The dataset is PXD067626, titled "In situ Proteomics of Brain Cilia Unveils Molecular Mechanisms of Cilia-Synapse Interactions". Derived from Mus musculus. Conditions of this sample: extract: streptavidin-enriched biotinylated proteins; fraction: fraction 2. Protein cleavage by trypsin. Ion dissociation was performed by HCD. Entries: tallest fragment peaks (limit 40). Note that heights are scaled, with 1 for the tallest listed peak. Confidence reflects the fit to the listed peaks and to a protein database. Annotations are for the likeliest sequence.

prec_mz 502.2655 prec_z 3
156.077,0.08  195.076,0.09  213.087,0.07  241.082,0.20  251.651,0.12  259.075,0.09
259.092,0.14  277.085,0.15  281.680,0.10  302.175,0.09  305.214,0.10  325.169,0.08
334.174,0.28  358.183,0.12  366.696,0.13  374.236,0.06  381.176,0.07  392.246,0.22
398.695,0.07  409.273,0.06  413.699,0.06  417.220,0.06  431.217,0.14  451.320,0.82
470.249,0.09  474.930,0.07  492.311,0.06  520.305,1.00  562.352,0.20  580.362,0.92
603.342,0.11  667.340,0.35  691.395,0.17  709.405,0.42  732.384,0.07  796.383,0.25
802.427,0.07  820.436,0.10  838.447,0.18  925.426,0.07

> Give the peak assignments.
451.32: y1, 580.36: y2, 709.41: y3, 838.45: y4, 392.25: b1, 520.31: b2, 667.34: b3, 796.38: b4, 925.43: b5, 562.35: y2-H2O, 281.68: y2-H2O++, 691.40: y3-H2O, 820.44: y4-H2O, 603.34: b3-CH4SO, 732.38: b4-CH4SO, 492.31: a2, 241.08: int. EE-H2O, 259.08: int. M(ox)E-H2O, 259.09: int. EE, 277.09: int. M(ox)E, 305.21: cleaved tag

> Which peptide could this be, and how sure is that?
(tmtpro)-SQM(ox)EEEK(tmtpro)
Match confidence: secure, 99%

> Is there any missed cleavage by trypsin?
No missed cleavages.